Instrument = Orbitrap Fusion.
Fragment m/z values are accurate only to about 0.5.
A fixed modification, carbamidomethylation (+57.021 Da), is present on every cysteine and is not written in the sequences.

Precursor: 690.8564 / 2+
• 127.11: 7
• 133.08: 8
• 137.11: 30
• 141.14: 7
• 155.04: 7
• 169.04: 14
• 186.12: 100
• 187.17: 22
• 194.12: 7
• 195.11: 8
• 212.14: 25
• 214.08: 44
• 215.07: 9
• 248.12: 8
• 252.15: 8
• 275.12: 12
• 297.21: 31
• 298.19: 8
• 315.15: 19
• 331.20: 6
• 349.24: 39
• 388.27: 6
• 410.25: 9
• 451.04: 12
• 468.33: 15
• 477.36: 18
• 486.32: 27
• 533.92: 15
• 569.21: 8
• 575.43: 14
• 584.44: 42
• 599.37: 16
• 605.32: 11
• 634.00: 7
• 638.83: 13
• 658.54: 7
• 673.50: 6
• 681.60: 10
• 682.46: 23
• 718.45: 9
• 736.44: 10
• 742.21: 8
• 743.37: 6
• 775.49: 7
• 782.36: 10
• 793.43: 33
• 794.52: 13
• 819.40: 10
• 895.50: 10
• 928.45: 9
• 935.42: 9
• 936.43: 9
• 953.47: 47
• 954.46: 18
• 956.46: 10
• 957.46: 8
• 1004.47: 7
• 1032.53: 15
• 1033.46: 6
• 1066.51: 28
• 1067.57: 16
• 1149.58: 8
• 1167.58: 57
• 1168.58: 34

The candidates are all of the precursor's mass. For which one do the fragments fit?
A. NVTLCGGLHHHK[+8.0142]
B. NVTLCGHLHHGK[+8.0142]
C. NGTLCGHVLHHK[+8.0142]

The peptide is NVTLCGHLHHGK[+8.0142] (B).

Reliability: 99%
Fragment ions: 137.11 y1-18; 155.04 y1; 186.12 a2; 194.12 y2-18; 195.11 y2-17; 212.14 y2; 214.08 b2; 297.21 b3-18; 315.15 b3; 331.20 y3-18; 349.24 y3; 410.25 b4-18; 477.36 y8^2; 486.32 y4; 533.92 y9^2; 575.43 y10-18^2; 584.44 y10^2; 599.37 y5; 634.00 y11^2; 736.44 y6; 775.49 y7-18; 782.36 b7; 793.43 y7; 794.52 y7 isotope; 895.50 b8; 935.42 y8-18; 936.43 y8-17; 953.47 y8; 954.46 y8 isotope; 1004.47 a9; 1032.53 b9; 1033.46 b9 isotope; 1066.51 y9; 1067.57 y9 isotope; 1149.58 y10-18; 1167.58 y10; 1168.58 y10 isotope